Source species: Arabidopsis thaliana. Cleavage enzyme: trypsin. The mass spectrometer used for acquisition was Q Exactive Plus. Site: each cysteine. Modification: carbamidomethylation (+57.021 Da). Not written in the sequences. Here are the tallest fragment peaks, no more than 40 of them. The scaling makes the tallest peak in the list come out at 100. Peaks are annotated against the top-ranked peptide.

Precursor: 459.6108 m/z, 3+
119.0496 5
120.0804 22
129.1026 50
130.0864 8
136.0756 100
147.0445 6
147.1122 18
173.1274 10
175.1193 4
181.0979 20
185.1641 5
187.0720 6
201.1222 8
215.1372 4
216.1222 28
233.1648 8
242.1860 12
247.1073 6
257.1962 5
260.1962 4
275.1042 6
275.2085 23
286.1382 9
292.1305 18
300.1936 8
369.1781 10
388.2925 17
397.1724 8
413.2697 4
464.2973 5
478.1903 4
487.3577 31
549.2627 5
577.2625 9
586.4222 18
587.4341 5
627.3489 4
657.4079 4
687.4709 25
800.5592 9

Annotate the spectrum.
imm Y at 136.08; y1-H2O at 129.10; y4 at 487.36; y6 at 687.47; y2 at 275.21; b2 at 292.13; y1 at 147.11; y5 at 586.42; y3 at 388.29; internal IK at 242.19; internal TV-CO at 173.13; y7 at 800.56; internal EGV at 286.14; b5 at 577.26; y1-NH3 at 130.09; internal TV at 201.12; internal TVV at 300.19; internal EG at 187.07; b2-NH3 at 275.10; y2-H2O at 257.20; a5 at 549.26; b4 at 478.19; internal LT at 215.14

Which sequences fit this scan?
YQEGVLTVVIKK
Match probability: 99%

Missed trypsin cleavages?
Yes: after K11 (1 in all).

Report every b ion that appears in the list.
b2, b4 and b5.

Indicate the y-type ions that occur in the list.
y1, y2, y3, y4, y5, y6 and y7.